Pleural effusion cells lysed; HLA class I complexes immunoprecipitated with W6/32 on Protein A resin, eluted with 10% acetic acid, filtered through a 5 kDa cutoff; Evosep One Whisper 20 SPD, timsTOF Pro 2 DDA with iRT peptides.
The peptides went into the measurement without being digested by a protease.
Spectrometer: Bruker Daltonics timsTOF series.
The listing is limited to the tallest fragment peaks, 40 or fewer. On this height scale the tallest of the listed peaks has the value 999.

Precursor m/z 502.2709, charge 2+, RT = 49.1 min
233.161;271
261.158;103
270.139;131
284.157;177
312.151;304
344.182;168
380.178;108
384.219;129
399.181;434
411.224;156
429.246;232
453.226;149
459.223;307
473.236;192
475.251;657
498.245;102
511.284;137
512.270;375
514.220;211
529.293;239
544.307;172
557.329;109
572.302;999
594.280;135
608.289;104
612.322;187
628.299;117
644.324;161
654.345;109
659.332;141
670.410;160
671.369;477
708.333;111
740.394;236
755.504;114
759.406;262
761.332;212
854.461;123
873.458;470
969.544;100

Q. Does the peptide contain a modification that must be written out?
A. No, none.

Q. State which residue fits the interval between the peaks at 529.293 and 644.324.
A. gap=115.031; residue=aspartate (D); residue mass=115.027

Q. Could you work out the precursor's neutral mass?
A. The value is 1002.527 Da, the product of (m/z − 1.00728) and 2.

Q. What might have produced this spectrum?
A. FIVDPVSNL [0.99]

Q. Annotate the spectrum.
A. {"a2": 233.161, "b2": 261.158, "int PVS": 284.157, "int VDP": 312.151, "int DPVS": 399.181, "int VDPV": 411.224, "b4": 475.251, "y5-H2O": 511.284, "y5-NH3": 512.270, "y5": 529.293, "a5": 544.307, "b5": 572.302, "y6": 644.324, "b6": 671.369, "b7-H2O": 740.394}

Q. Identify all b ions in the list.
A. b2, b4, b5 and b6.

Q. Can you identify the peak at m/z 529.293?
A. m/z 529.293 corresponds to y5, i.e. the last 5 residues (PVSNL), charge 1+.